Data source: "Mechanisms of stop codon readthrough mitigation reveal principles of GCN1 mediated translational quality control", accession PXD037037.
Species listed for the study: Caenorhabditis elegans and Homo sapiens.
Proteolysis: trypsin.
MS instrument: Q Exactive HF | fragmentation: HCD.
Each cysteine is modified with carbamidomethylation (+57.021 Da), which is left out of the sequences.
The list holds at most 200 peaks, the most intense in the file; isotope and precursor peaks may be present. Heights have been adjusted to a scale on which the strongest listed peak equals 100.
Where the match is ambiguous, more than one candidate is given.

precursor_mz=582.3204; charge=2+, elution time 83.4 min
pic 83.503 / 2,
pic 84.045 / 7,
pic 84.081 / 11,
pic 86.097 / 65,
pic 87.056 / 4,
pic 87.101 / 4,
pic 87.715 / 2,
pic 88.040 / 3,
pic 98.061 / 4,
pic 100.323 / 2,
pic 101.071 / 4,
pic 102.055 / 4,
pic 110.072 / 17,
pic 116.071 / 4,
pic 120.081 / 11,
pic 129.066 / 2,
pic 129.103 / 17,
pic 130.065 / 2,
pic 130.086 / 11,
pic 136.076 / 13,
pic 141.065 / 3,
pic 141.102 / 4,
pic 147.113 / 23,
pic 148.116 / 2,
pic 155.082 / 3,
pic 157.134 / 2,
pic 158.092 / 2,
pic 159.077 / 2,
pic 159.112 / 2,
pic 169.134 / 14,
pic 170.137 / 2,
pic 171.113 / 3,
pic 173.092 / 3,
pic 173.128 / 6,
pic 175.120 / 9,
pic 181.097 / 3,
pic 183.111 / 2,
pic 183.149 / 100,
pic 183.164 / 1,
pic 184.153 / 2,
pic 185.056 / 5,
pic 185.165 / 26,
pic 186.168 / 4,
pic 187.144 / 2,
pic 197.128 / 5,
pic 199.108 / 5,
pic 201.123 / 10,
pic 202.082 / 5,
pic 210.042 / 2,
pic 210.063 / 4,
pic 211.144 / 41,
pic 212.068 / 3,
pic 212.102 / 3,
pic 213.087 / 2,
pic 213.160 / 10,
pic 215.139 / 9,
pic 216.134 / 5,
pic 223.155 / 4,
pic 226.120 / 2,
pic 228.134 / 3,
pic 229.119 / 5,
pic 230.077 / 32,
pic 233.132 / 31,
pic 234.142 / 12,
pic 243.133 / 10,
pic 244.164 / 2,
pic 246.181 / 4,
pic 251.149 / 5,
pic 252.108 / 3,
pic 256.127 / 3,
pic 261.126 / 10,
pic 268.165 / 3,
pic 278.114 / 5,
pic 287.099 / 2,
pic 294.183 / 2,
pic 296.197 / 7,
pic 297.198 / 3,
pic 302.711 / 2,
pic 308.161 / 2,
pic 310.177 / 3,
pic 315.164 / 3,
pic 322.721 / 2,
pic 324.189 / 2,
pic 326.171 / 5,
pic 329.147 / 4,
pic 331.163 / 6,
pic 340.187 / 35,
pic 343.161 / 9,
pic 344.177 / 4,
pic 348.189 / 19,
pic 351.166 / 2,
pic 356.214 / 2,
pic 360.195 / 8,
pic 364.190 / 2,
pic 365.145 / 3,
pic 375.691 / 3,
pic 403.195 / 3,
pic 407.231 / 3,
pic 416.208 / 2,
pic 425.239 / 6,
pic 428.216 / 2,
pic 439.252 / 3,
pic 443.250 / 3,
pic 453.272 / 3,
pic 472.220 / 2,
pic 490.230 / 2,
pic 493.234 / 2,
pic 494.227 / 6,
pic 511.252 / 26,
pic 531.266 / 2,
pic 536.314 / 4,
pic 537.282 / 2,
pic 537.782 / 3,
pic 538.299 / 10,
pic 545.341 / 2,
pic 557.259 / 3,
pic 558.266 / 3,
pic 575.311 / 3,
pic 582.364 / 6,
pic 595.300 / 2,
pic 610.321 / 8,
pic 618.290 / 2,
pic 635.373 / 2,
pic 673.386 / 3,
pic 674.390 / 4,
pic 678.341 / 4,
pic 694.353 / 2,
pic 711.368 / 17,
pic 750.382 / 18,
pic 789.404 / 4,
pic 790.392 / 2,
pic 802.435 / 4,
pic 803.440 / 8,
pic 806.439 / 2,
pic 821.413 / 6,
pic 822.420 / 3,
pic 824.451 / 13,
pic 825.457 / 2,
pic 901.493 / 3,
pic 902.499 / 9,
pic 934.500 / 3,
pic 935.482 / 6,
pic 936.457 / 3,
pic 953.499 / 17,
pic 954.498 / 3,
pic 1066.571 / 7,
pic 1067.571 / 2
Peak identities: 147.113: y(1), 234.142: y(2), 348.189: y(3), 511.252: y(4), 610.321: y(5), 711.368: y(6), 824.451: y(7), 953.499: y(8), 1066.571: y(9), 211.144: b(2), 340.187: b(3), 453.272: b(4), 129.103: y(1)-H2O, 130.086: y(1)-NH3, 216.134: y(2)-H2O, 331.163: y(3)-NH3, 494.227: y(4)-NH3, 806.439: y(7)-H2O, 935.482: y(8)-H2O, 536.314: b(5)-H2O, 635.373: b(6)-H2O, 183.149: a(2), 173.128: internal TV-CO, 183.111: internal TV-H2O, 187.144: internal IT-CO, 197.128: internal IT-H2O, 201.123: internal TV, 202.082: internal NS, 215.139: internal IT, 243.133: internal LE, 278.114: internal YN, 364.190: internal TVY, 365.145: internal YNS, 443.250: internal EITV, 84.045: E-H2O immonium, 84.081: K-NH3 immonium, 86.097: L/I immonium, 87.056: N immonium, 102.055: E immonium, 136.076: Y immonium, 87.101: L/I immonium 13C, 148.116: y(1) 13C, 184.153: a(2) 13C, 825.457: y(7) 13C, 954.498: y(8) 13C, 1067.571: y(9) 13C
First choice: PLEITVYNSK
Reliability: 99%
Mods: none
Formula: C53H86N12O17
Monoisotopic mass: 1162.6234 Da
Share of listed intensity explained: 54%
Bond coverage: 9 of 9
Protein match: PDZ GRASP-type domain-containing protein (CELE_Y42H9AR.1, Q9N3Y1)
Location: 66-75
Protein's organism: Caenorhabditis elegans
Measured neutral mass: 1162.626 Da
Order taken from the database: none